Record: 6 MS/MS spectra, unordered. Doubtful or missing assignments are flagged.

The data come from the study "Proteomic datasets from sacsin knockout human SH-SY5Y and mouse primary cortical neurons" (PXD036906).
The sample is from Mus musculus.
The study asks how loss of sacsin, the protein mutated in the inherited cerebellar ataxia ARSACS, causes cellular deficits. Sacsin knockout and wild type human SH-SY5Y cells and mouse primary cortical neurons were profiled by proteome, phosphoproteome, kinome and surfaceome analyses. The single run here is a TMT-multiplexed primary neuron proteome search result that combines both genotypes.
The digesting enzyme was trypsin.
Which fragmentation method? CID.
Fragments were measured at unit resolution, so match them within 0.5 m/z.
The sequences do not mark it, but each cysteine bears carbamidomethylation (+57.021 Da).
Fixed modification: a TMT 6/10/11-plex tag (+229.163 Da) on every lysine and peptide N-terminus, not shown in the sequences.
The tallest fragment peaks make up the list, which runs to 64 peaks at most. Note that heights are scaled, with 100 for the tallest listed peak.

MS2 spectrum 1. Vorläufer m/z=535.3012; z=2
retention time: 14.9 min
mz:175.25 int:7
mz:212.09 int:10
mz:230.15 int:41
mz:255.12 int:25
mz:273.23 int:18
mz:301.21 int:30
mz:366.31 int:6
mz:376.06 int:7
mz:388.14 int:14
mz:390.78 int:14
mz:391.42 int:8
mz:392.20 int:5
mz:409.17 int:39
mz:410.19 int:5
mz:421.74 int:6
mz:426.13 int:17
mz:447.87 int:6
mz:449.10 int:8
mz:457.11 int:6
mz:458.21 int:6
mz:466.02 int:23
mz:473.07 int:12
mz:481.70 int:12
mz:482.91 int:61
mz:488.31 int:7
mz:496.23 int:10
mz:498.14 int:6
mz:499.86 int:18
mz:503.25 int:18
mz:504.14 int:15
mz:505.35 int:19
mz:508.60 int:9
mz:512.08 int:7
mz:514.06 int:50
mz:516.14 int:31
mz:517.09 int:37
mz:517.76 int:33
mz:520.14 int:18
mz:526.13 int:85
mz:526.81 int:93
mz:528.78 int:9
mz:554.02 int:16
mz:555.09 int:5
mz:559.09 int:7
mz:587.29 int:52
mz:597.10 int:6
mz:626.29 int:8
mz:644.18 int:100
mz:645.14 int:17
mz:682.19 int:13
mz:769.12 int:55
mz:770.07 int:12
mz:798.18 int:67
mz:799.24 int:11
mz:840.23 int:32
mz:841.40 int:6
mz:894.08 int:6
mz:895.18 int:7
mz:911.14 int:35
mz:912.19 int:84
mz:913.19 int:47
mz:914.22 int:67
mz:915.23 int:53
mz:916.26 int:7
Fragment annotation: 426.13 = y4 | 482.91 = y5 +G | 554.02 = y6 +A | 682.19 = y7 +Q | 769.12 = y8 +S | 301.21 = b1 +A | 388.14 = b2 +S | 516.14 = b3 +Q | 587.29 = b4 +A | 644.18 = b5 +G | 798.18 = b7 +PG | 895.18 = b8 +P | 466.02 = y5-NH3 | 498.14 = b3-H2O | 626.29 = b5-H2O | 273.23 = a1 | 488.31 = a3 | 559.09 = a4 | 526.13 = parent-H2O++ | 555.09 = y6 iso1 | 645.14 = b5 iso1 | 770.07 = y8 iso1 | 799.24 = b7 iso1
Putative IDs: {"ASQAGPGPR": 0.99}

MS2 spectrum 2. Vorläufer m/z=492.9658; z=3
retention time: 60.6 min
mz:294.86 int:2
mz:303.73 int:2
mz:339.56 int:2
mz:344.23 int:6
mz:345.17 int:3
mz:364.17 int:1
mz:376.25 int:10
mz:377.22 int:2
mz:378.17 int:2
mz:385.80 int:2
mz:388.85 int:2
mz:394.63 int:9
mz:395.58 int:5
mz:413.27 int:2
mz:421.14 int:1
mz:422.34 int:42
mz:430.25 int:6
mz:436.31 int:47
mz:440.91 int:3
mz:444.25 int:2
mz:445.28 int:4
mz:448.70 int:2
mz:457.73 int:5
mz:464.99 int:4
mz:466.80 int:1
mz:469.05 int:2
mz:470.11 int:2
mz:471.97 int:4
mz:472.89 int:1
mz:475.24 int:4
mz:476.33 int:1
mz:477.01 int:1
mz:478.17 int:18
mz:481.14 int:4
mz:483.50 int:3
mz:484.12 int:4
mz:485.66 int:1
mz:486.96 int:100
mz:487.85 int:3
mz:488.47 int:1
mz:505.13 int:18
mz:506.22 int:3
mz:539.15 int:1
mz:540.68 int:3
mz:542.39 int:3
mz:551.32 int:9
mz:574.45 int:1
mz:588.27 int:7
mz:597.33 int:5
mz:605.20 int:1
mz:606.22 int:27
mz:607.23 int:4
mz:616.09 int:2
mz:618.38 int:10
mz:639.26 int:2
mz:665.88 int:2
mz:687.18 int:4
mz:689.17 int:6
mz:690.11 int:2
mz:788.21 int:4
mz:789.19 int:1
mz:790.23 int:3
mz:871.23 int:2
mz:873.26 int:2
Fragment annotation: -
Putative IDs: not identified

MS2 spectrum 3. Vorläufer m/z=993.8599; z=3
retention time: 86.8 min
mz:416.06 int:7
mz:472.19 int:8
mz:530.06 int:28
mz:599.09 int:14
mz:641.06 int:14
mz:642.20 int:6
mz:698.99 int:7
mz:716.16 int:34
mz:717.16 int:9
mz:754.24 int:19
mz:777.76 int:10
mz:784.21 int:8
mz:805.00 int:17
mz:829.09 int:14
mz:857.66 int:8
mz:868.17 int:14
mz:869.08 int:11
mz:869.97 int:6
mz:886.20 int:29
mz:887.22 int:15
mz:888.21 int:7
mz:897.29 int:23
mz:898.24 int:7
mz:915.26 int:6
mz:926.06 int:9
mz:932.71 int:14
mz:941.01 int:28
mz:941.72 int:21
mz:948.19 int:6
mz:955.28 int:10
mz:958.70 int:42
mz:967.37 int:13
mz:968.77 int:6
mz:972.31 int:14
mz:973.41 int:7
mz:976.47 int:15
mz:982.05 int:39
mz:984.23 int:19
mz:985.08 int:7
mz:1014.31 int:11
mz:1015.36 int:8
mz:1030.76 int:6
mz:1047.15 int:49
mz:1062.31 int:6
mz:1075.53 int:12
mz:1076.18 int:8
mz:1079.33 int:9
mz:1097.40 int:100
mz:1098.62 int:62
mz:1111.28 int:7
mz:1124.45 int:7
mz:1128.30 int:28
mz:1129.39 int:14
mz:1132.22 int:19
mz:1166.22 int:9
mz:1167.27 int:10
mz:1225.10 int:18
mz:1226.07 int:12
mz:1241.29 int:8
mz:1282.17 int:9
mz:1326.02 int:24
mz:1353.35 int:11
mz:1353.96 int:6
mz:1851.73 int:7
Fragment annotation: 416.06 = y4 | 530.06 = y5 +N | 716.16 = y6 +W | 886.20 = y8 +GL | 1014.31 = y9 +Q | 1128.30 = y10 +N | 1241.29 = y11 +I | 857.66 = y16++ | 941.72 = y18++ +PA | 599.09 = b4 | 784.21 = b6 +GQ | 897.29 = b7 +I | 984.23 = b8 +S | 1097.40 = b9 +L | 805.00 = b15++ | 926.06 = b17++ +EI | 1047.15 = b19++ +NQ | 1075.53 = b20++ +G | 1132.22 = b21++ +L | 1225.10 = b22++ +W | 1282.17 = b23++ +N | 1326.02 = b24++ +S | 1353.96 = b25++ +G | 698.99 = y6-NH3 | 868.17 = y8-H2O | 1111.28 = y10-NH3 | 967.37 = b8-NH3 | 1079.33 = b9-H2O | 829.09 = y7 or y15++ | 932.71 = y18-NH3++ or y18-H2O++ | 717.16 = y6 iso1 | 887.22 = y8 iso1 | 898.24 = b7 iso1 | 985.08 = b8 iso1 | 1015.36 = y9 iso1 | 1129.39 = y10 iso1
Putative IDs: {"ANAIGQISLPAGSQAEINQGLWNSGPR at M+1": 0.99}

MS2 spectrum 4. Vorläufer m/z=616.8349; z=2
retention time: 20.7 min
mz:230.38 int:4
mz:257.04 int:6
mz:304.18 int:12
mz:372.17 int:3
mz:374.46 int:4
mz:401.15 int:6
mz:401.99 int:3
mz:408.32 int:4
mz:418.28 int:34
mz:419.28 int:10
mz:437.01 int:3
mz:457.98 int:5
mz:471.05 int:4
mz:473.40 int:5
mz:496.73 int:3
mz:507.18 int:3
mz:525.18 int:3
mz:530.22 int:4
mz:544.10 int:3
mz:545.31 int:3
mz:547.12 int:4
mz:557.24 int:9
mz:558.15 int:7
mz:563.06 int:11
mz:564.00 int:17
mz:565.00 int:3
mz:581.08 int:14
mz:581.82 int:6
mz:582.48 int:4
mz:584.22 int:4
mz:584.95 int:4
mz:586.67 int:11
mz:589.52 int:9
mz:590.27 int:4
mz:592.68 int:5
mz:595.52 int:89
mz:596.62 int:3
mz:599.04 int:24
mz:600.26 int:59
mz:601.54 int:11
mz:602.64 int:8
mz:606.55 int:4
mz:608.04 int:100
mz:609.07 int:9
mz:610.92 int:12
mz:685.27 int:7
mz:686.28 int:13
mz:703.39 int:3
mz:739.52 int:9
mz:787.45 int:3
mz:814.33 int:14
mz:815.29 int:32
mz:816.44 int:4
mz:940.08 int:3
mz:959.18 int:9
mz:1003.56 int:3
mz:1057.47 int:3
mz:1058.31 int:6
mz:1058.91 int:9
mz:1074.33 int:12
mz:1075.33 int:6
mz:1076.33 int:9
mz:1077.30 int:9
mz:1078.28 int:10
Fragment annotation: 418.28 = y4 | 547.12 = y5 +E | 557.24 = b4 | 685.27 = b5 +Q | 814.33 = b6 +E | 1057.47 = b9 +GSV | 257.04 = y2-NH3 | 530.22 = y5-NH3 | 419.28 = y4 iso1
Putative IDs: {"GNGVQEGSVR at M+1": 0.99}

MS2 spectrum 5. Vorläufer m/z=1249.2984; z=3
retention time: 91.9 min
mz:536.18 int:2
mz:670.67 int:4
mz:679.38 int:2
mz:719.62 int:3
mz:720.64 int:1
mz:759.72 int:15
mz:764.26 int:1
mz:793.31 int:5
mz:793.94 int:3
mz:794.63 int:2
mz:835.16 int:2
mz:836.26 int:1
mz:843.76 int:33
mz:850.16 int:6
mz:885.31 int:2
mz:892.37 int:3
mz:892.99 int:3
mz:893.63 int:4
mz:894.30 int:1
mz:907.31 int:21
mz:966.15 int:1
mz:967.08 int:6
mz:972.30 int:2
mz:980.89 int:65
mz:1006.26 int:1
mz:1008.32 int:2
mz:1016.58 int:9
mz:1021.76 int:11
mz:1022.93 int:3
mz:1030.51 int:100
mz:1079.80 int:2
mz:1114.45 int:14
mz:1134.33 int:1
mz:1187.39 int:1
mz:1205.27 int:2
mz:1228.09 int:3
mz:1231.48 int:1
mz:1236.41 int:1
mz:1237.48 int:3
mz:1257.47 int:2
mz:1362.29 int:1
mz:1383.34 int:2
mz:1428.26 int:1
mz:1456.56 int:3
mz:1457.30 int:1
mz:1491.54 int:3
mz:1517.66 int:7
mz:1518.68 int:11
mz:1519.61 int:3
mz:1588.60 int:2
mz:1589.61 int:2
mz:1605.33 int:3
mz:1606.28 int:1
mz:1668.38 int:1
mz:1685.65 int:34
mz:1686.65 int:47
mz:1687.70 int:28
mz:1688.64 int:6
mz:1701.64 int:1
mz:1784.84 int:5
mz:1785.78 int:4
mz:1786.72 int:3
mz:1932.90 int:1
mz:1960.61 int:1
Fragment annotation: 536.18 = y2 +CK | 892.37 = y5 +QLD | 1517.66 = y11 | 759.72 = y11++ | 1685.65 = y13 +PA | 843.76 = y13++ | 1784.84 = y14 +V | 892.99 = y14++ | 1456.56 = b10 | 793.31 = b11++ +E | 850.16 = b12++ +L | 907.31 = b13++ +N[+0.9840] | 980.89 = b14++ +F | 1030.51 = b15++ +V | 1114.45 = b17++ +PA | 1491.54 = b24++ | 1605.33 = b26++ +LD | 1021.76 = b15-H2O++ or b15-NH3++
Putative IDs: {"NWPEEHYATVELN[+0.9840]FVPAPGQTELQLDCK at M+1": 0.85, "something else": 0.15}

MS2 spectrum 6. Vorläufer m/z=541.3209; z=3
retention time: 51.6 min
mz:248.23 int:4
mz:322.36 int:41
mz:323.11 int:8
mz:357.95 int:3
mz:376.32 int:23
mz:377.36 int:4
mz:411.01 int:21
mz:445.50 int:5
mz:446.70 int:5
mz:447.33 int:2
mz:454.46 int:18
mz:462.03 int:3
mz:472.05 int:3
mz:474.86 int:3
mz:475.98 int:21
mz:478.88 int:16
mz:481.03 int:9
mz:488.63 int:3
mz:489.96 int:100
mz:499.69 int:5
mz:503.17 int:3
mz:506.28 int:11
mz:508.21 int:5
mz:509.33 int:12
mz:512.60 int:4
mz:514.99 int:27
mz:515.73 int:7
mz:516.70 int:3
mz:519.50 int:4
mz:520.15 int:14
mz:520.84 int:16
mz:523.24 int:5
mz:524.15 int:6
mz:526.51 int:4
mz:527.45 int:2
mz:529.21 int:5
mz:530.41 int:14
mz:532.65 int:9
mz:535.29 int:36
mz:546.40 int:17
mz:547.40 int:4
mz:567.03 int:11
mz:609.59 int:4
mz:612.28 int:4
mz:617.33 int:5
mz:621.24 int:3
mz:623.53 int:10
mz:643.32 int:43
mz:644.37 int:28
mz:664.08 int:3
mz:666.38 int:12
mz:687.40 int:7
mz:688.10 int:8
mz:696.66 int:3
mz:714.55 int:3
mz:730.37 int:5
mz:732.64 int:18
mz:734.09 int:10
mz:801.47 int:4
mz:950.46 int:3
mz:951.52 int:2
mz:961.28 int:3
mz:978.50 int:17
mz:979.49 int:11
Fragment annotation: 376.32 = y1 +K | 546.40 = y3 +GI | 643.32 = y4 +P | 322.36 = y4++ | 714.55 = y5 +A | 357.95 = y5++ | 801.47 = y6 +S | 411.01 = b5++ | 454.46 = b6++ +S | 978.50 = b7 +A | 489.96 = b7++ | 567.03 = b9++ +PG | 623.53 = b10++ +I | 481.03 = b7-H2O++ | 535.29 = parent-H2O+++ | 377.36 = y1 iso1 | 547.40 = y3 iso1 | 979.49 = b7 iso1
Putative IDs: {"RGTFESAPGIK at M+1": 0.99}